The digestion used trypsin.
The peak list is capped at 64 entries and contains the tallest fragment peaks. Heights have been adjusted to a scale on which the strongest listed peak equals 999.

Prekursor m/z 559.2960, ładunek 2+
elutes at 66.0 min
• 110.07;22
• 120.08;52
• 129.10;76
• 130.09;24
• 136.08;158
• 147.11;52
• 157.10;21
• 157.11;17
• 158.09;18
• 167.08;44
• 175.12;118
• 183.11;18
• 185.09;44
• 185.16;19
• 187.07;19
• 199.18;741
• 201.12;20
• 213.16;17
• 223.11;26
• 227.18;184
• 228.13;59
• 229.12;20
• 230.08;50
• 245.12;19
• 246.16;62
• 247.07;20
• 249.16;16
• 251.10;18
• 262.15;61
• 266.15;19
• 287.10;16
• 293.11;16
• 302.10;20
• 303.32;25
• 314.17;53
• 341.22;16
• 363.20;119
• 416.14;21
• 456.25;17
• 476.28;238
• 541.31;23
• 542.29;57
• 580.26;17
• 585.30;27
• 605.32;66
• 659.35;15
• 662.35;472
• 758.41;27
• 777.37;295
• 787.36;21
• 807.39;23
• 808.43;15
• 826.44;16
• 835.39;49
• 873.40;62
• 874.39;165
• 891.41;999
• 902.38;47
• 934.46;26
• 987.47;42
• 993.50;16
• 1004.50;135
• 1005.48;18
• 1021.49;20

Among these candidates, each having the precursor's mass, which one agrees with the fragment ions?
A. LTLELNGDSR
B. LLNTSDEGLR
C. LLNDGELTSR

C - LLNDGELTSR.

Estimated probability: 0.99
Marked peaks:
m/z 157.11: y1-H2O
m/z 158.09: y1-NH3
m/z 175.12: y1
m/z 187.07: internal-GE
m/z 199.18: a2
m/z 227.18: b2
m/z 228.13: internal-LN
m/z 230.08: internal-ND
m/z 245.12: y2-NH3
m/z 262.15: y2
m/z 287.10: internal-NDG
m/z 302.10: internal-DGE
m/z 341.22: b3
m/z 363.20: y3
m/z 416.14: internal-NDGE
m/z 476.28: y4
m/z 605.32: y5
m/z 662.35: y6
m/z 777.37: y7
m/z 873.40: y8-H2O
m/z 874.39: y8-NH3
m/z 891.41: y8
m/z 987.47: y9-NH3
m/z 1004.50: y9